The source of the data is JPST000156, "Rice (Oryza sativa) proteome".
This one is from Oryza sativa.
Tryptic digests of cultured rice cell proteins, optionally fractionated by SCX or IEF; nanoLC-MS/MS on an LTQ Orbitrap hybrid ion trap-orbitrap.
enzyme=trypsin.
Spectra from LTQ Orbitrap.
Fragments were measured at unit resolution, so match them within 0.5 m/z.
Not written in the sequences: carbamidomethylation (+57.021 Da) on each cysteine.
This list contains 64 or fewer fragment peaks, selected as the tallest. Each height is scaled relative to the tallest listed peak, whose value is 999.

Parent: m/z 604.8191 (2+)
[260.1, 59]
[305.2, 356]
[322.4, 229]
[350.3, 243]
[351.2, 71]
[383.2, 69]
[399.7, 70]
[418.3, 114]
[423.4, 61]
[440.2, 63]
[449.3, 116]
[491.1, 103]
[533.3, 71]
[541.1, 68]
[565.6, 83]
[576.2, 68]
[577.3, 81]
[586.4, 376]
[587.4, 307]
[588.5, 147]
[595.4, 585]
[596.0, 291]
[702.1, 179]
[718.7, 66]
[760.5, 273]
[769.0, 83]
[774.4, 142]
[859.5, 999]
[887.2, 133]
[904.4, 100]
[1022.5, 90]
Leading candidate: WYVENVISAK
Probability correct: 99%
Monoisotopic mass: 1207.6237 Da | Bond coverage: 5 of 9 | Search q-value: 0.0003 | Source protein: Probable GDP-L-fucose synthase 1 (Os06g0652400, Q67WR2) | Neutral mass: 1207.624 Da
Fragment assignments: y3 at 305.2 | y4 at 418.3 | y7 at 760.5 | y8 at 859.5 | y9 at 1022.5 | b2 at 350.3 | b3 at 449.3 | b7 at 904.4 | b6-NH3 at 774.4 | p-H2O(2+) at 595.4 | b2 iso1 at 351.2